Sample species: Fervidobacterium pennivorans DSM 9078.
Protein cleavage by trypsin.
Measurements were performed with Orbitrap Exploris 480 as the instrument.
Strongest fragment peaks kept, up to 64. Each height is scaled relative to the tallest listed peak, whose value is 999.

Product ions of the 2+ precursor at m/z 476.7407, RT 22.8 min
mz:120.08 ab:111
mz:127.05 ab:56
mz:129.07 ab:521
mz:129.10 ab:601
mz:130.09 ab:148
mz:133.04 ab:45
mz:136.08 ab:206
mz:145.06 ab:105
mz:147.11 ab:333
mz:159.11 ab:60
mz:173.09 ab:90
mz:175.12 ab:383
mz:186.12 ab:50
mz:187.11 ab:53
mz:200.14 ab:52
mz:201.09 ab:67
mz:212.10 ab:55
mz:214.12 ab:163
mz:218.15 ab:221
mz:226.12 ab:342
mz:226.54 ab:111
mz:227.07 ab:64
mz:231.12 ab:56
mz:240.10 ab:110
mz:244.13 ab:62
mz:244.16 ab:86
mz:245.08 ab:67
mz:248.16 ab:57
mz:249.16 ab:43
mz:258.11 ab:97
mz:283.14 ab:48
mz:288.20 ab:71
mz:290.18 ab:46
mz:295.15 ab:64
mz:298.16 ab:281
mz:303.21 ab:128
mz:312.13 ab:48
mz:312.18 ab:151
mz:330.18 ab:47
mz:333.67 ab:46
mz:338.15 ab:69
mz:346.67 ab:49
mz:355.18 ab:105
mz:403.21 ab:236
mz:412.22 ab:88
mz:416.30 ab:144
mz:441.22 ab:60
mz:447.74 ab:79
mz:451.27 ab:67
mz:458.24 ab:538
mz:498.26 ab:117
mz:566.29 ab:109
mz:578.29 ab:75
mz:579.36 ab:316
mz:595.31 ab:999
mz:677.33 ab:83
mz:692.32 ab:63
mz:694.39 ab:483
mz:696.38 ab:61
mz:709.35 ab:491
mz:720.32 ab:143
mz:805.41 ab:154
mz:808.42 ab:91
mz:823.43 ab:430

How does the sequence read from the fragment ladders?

Charge 2+ and m/z 476.7407 put the neutral mass of the precursor at 951.467 Da.

y series from the C-terminal end, starting value H2O + H+ (19.018):
y1 175.12: +156.10 = R
y2 312.18: +137.06 = H
y3 498.26: +186.08 = W
y4 595.31: +97.05 = P
y5 709.35: +114.04 = N
y6 808.42: +99.07 = V
MH+ exceeds the last y ion by 144.05, corresponding to maybe G + S; order not shown

Stepping through the b ions from the N-terminus, beginning from a proton (1.007):
b2 145.06: +144.05 = maybe G + S; order not shown
b3 244.13: +99.07 = V

These singly charged ions give only part of the sequence: {144.05}VNPWHR.

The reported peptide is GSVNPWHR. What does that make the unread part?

Gap 144.05 -> GS (144.053)
The peptide's calculated mass is 951.467 Da.

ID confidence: 0.99
Marked peaks:
175.12  y1
312.18  y2
498.26  y3
595.31  y4
298.16  y4(2+)
709.35  y5
355.18  y5(2+)
808.42  y6
145.06  b2
244.13  b3
295.15  y2-NH3
578.29  y4-NH3
692.32  y5-NH3
346.67  y5-NH3(2+)
127.05  b2-H2O
226.12  b3-H2O